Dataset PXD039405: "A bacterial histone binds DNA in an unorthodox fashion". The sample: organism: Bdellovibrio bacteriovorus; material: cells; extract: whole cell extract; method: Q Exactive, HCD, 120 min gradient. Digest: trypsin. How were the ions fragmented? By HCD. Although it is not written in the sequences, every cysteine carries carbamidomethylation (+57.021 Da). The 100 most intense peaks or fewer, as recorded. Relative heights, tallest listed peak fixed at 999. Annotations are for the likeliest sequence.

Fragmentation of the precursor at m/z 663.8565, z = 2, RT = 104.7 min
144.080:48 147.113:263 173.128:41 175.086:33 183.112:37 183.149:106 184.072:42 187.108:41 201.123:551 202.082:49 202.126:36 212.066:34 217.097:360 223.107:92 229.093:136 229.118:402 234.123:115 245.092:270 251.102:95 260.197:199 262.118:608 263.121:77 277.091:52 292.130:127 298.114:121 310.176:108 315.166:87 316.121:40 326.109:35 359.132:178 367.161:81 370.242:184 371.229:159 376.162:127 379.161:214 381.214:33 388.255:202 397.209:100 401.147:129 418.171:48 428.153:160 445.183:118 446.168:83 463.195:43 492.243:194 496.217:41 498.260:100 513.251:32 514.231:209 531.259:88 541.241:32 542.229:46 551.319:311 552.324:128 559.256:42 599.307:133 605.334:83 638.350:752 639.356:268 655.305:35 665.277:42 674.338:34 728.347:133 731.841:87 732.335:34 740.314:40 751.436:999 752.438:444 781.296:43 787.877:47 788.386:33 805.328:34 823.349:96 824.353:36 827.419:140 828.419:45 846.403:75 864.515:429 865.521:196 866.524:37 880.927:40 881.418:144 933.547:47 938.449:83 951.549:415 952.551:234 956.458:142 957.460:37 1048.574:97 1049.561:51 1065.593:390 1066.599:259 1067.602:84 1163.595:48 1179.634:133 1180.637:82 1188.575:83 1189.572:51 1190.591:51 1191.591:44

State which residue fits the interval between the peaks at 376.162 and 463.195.
The observed gap, 87.033, agrees with the residue mass of serine (S), 87.032.

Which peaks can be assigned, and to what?
147.11 y1, 260.20 y2, 388.26 y3, 551.32 y4, 638.35 y5, 751.44 y6, 864.52 y7, 951.55 y8, 1065.59 y9, 1179.63 y10, 262.12 b2, 376.16 b3, 463.20 b4, 370.24 y3-H2O, 371.23 y3-NH3, 933.55 y8-H2O, 1048.57 y9-NH3, 245.09 b2-NH3, 359.13 b3-NH3, 445.18 b4-H2O, 446.17 b4-NH3, 559.26 b5-NH3, 234.12 a2, 173.13 int(SL-CO), 183.11 int(SL-H2O), 184.07 int(NS-H2O), 201.12 int(SL), 202.08 int(NS), 223.11 int(SY-CO), 229.09 int(NN), 251.10 int(SY), 292.13 int(YQ), 315.17 int(NSL), 379.16 int(SYQ), 492.24 int(LSYQ), 202.13 int(SL) isotope, 263.12 b2 isotope, 552.32 y4 isotope, 639.36 y5 isotope, 752.44 y6 isotope, 865.52 y7 isotope, 866.52 y7 2nd isotope, 952.55 y8 isotope, 1066.60 y9 isotope, 1067.60 y9 2nd isotope, 1180.64 y10 isotope

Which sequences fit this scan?
FNNSLLSYQLK
Posterior probability: 99%

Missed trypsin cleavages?
No, none.

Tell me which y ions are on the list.
y1, y2, y3, y4, y5, y6, y7, y8, y9 and y10.

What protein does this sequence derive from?
Outer membrane lipoprotein BamD-like domain-containing protein (AZI85_09400, A0A150WE17, Bdellovibrio bacteriovorus), residues 52 to 62 (not unique: other genes encoding it, 1).

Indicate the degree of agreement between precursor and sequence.
Calculated m/z: 663.8563; error: +0.4 ppm.